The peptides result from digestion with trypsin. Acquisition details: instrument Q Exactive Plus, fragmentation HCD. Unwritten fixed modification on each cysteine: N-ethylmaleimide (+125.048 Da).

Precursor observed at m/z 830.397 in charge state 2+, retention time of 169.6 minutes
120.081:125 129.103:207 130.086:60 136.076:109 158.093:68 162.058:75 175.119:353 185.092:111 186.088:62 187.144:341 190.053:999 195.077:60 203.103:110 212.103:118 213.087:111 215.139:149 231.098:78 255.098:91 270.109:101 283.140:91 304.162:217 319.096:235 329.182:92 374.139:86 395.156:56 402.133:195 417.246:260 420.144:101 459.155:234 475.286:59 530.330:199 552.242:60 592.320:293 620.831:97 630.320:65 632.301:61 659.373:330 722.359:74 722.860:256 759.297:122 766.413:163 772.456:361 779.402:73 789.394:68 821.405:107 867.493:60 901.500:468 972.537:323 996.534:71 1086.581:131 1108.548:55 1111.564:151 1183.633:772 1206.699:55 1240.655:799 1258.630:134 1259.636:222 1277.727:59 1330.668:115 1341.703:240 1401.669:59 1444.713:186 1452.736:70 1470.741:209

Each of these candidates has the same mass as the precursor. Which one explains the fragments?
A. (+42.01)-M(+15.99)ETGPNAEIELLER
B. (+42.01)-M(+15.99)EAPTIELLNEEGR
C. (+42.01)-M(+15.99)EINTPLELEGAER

Candidate A. Matching b and y ions: 19 for A, 5 for B and 6 for C.

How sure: 0.99
Peak identities: 158.093: y1-NH3, 162.058: a1, 175.119: y1, 186.088: int NA, 190.053: b1, 203.103: int ET-CO, 212.103: int PN, 213.087: int ET-H2O, 231.098: int ET, 255.098: b2-CH4SO, 283.140: int PNA, 304.162: y2, 319.096: b2, 402.133: b3-H2O, 417.246: y3, 420.144: b3, 459.155: b4-H2O, 530.330: y4, 592.320: y10^2+, 620.831: y11^2+, 659.373: y5, 759.297: b7, 772.456: y6, 901.500: y7, 972.537: y8, 1086.581: y9, 1183.633: y10, 1240.655: y11, 1341.703: y12, 1452.736: y13-H2O, 1470.741: y13